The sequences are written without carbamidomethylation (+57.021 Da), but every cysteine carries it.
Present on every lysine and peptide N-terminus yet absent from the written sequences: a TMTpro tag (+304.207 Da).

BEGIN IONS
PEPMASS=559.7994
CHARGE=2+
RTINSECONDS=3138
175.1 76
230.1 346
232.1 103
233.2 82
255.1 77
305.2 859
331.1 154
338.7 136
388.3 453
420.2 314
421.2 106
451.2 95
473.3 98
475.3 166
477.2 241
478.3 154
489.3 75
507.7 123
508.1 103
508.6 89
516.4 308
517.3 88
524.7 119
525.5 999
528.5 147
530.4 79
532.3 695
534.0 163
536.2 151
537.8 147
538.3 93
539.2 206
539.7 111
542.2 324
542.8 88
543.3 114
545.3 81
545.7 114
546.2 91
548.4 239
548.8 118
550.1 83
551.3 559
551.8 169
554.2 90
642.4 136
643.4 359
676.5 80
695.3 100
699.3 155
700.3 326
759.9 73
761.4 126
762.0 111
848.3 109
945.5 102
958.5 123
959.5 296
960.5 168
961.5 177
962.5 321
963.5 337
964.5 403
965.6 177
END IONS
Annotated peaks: -
Ranked matches: unidentified
Neutral mass: 1117.584 Da

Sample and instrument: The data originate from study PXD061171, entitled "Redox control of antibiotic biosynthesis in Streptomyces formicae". This one is from Streptomyces formicae. Experimental condition: material: whole-cell biomass; medium: SFM agar; time: 5 days growth. The digestion used trypsin. MS instrument: Orbitrap Eclipse | fragmentation: CID. Low-resolution MS/MS; allow 0.5 m/z on fragment masses.